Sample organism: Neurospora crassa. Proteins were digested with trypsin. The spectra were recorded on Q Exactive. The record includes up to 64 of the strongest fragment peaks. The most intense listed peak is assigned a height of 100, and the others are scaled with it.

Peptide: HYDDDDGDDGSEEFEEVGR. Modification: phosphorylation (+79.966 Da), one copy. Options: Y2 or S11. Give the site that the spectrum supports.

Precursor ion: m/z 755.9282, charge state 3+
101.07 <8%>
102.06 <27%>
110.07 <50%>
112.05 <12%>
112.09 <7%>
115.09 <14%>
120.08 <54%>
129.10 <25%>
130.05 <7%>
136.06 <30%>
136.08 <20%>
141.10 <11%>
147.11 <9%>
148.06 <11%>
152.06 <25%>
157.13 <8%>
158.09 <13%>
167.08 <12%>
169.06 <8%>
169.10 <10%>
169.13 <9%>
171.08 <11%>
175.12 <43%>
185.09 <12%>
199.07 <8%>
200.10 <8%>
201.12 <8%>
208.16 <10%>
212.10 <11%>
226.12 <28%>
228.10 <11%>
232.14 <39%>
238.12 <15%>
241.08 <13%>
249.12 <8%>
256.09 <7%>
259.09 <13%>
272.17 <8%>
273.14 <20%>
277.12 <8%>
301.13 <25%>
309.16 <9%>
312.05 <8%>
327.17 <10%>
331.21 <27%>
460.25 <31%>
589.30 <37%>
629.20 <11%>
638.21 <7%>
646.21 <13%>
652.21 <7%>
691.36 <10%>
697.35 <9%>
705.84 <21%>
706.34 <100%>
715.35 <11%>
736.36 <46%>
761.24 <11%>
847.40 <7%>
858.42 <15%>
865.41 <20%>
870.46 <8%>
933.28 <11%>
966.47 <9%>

The ions b2 at 301.13, b5 at 646.21 and b8 at 933.28 fit S11 and not Y2. site: S11 | peptide: HYDDDDGDDGS(+79.97)EEFEEVGR.

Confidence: high, 99%
Ion assignments: 102.06 -> immonium E, 110.07 -> immonium H, 112.09 -> immonium R-NH3, 120.08 -> immonium F, 136.08 -> immonium Y, 158.09 -> y1-NH3, 175.12 -> y1, 232.14 -> y2, 241.08 -> internal EE-H2O, 249.12 -> internal EF-CO, 259.09 -> internal EE, 273.14 -> a2, 277.12 -> internal EF, 301.13 -> b2, 331.21 -> y3, 460.25 -> y4, 589.30 -> y5, 646.21 -> b5, 652.21 -> b12-H3PO4²⁺, 736.36 -> y6, 761.24 -> b6, 847.40 -> y7-H2O, 865.41 -> y7, 933.28 -> b8